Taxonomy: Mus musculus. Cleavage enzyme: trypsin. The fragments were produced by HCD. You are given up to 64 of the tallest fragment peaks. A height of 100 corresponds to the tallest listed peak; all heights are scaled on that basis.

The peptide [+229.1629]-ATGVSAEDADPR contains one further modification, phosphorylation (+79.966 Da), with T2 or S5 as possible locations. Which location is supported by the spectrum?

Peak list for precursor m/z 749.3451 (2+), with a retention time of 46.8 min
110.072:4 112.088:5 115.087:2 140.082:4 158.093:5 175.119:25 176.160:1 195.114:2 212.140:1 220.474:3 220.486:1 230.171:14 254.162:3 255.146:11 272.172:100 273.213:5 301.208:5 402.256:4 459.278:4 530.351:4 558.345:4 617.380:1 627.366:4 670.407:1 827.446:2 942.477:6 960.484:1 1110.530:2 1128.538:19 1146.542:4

The site of modification is S5; the peptide is [+229.1629]-ATGVS[+79.9663]AEDADPR. Putting the modification on S5 matches b2 at 402.256, b3 at 459.278 and b4 at 558.345; putting it on T2 does not.

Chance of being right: 99%
Matched peaks: y1 175.119 | y2 272.172 | b1 301.208 | b2 402.256 | b3 459.278 | b4 558.345 | y1-NH3 158.093 | y2-H2O 254.162 | y2-NH3 255.146 | b5-H3PO4 627.366 | b7-H3PO4 827.446 | b8-H3PO4 942.477 | b10-H3PO4 1128.538 | a1 273.213 | a4 530.351 | imm. R-NH3 112.088 | intact tag 230.171